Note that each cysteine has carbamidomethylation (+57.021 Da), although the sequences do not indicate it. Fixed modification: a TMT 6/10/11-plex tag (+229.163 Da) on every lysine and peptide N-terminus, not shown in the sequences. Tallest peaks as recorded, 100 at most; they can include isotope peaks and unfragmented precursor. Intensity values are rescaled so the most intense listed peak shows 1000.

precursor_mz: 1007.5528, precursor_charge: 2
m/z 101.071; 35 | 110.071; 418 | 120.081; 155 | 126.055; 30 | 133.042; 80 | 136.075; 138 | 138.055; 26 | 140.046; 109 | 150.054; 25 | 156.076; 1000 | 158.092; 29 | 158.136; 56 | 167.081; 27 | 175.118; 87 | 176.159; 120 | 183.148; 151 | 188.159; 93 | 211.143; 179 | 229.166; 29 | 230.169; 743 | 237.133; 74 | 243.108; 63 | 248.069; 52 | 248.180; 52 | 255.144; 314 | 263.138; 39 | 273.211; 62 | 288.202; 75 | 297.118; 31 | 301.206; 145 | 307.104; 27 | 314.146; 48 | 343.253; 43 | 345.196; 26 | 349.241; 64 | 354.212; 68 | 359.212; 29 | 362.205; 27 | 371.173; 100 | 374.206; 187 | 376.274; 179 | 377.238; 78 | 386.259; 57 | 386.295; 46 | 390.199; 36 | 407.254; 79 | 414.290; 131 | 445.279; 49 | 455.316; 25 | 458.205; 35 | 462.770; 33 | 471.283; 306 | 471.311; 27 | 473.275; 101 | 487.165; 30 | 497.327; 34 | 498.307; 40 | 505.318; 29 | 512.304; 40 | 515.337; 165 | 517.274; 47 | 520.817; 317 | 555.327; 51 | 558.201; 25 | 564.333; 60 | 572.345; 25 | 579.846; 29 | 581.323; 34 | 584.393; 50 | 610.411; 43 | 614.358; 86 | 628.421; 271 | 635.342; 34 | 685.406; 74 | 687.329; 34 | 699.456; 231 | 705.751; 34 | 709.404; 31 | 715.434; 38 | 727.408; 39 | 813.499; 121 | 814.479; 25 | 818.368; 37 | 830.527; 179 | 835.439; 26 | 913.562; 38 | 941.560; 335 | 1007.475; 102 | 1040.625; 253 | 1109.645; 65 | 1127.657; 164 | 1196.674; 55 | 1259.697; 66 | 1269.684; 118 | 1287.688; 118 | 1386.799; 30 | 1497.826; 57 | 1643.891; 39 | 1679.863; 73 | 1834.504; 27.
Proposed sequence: AITIANQVSCPLYVVH, 99%
PTMs: only the fixed ones
Formula: C88[13C]4H149N22[15N]O25S
Monoisotopic mass: 2013.0920 Da
Mass error: -0.5 ppm
Matched intensity: 64%
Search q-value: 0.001
Source protein: dihydropyrimidinase (NEMVEDRAFT_v1g161336, A7RPQ7)
Species: Nematostella vectensis
Stretches of unproven order: P11-L12
Assigned peaks:
| m/z | ion |
|---|---|
| 156.076 | y1 |
| 230.169 | whole tag |
| 110.071 | imm. H |
| 941.560 | b7 |
| 255.144 | y2 |
| 628.421 | b4 |
| 1040.625 | b8 |
| 699.456 | b5 |
| 374.206 | PLY internal |
| 211.143 | PL internal |
| 515.337 | b3 |
| 1127.657 | b9 |
| 183.148 | PL-CO internal |
| 301.206 | b1 |
| 136.075 | imm. Y |
| 414.290 | b2 |
| 813.499 | b6 |
| 1269.684 | b10-H2O |
| 1287.688 | b10 |
| 473.275 | PLYV internal |
| 371.173 | CPL internal |
| 133.042 | imm. C(cam) |
| 237.133 | y2-H2O |
| 354.212 | y3 |
| 1259.697 | a10 |
| 1109.645 | b9-H2O |
| 243.108 | NQ internal |
| 273.211 | a1 |
| 1497.826 | b12 |
| 248.069 | SC internal |
| 314.146 | ANQ internal |
| 517.274 | y4 |
| 386.295 | a2 |
| 610.411 | b4-H2O |
| 727.408 | y6 |
| 263.138 | YV internal |
| 913.562 | a7 |
| 458.205 | SCPL internal |
| 101.071 | imm. Q |
| 497.327 | b3-H2O |
| 362.205 | YVV internal |
| 572.345 | PLYVV internal |

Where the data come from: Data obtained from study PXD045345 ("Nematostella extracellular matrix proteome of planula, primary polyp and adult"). This sample is of Nematostella vectensis origin. Sample conditions: material: decellularized mesoglea (extracellular matrix). The sample was digested using trypsin. For these measurements the instrument was Q Exactive.